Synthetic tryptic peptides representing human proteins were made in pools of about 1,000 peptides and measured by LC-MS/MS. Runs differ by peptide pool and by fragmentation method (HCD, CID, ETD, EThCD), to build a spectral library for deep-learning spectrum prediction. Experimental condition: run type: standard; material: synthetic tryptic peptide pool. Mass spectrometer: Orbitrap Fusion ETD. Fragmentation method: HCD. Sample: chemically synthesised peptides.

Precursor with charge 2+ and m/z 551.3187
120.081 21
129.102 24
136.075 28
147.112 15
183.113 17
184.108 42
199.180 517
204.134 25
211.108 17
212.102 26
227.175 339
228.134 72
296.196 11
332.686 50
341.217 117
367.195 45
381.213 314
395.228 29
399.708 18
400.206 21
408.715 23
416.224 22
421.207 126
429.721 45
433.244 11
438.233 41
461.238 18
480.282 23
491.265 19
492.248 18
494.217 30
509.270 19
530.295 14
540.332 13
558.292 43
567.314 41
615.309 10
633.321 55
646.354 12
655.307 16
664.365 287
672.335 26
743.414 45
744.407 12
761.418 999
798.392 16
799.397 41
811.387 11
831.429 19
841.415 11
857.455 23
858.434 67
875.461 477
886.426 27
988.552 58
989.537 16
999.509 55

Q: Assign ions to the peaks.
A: y1 +K = 147.112; y2 +G = 204.134; y3 +Y = 367.195; y4 +L = 480.282; y5 +S = 567.314; y6 +P = 664.365; y6^2 = 332.686; y7 +P = 761.418; y7^2 = 381.213; y8 +N = 875.461; y8^2 = 438.233; y9 +L = 988.552; b2 +IL = 227.175; b3 +N = 341.217; y1-H2O = 129.102; y6-H2O = 646.354; y7-H2O = 743.414; y8-H2O = 857.455; y8-NH3 = 858.434; y8-NH3^2 = 429.721; a2 = 199.180; int NP-CO = 184.108; int NP = 212.102; int LN = 228.134; int PPSL = 395.228; int SLYG = 421.207; int PSLY = 461.238; int PPSLY = 558.292; int PPSLYG = 615.309; immonium Y = 136.075; y7-H2O+i = 744.407

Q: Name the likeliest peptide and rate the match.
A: {"ILNPPSLYGK": "99%"}

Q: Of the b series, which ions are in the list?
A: b2 and b3.

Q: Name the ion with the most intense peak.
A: m/z 761.418 represents y7, namely the last 7 residues (PPSLYGK), charge 1+.

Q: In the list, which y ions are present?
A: y1, y2, y3, y4, y5, y6, y7, y8 and y9.